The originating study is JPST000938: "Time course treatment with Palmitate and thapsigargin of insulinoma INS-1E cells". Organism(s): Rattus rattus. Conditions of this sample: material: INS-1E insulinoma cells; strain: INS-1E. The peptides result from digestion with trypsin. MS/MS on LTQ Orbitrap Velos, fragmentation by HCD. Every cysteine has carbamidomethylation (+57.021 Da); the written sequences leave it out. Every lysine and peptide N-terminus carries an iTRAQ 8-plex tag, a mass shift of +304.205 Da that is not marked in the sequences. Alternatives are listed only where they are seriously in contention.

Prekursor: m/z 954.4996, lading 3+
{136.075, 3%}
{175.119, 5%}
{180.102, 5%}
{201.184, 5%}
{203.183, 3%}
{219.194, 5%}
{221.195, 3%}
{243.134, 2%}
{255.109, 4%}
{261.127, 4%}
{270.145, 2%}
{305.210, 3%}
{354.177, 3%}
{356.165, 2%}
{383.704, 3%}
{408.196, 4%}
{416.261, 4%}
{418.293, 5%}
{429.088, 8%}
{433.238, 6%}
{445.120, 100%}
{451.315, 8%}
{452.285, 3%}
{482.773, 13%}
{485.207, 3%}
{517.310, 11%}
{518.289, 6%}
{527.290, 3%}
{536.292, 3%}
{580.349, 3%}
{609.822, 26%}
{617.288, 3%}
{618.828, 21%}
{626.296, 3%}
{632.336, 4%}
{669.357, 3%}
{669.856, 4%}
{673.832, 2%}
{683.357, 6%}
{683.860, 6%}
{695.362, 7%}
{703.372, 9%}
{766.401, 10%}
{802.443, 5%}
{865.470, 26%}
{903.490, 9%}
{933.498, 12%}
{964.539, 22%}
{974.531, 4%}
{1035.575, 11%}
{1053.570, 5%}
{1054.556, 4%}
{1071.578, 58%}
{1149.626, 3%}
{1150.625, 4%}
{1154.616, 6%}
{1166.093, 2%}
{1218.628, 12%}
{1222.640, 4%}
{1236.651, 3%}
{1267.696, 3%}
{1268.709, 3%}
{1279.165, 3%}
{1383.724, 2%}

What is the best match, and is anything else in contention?
FQDAVVANSFFIM(+15.99)PATVADATAVR (prob. 99%)

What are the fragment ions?
1071.578 [y11], 865.470 [b5], 609.822 [y12++], 964.539 [b6], 1218.628 [y12], 517.310 [y5], 1035.575 [b7], 766.401 [b4], 703.372 [y7], 903.490 [y9], 695.362 [b3], 1154.616 [y12-CH4SO], 1053.570 [y11-H2O], 175.119 [y1], 802.443 [y8], 974.531 [y10], 1150.625 [b8 13C], 1054.556 [y11-NH3], 632.336 [y6], 408.196 [int FIM(+15.99)], 261.127 [int IM(+15.99)], 527.290 [y11-H2O++], 1236.651 [b9], 536.292 [y11++], 1149.626 [b8], 305.210 [whole tag], 1268.709 [y13-CH4SO 13C], 452.285 [b1], 1267.696 [y13-CH4SO], 580.349 [b2], 270.145 [int PAT], 1383.724 [b10]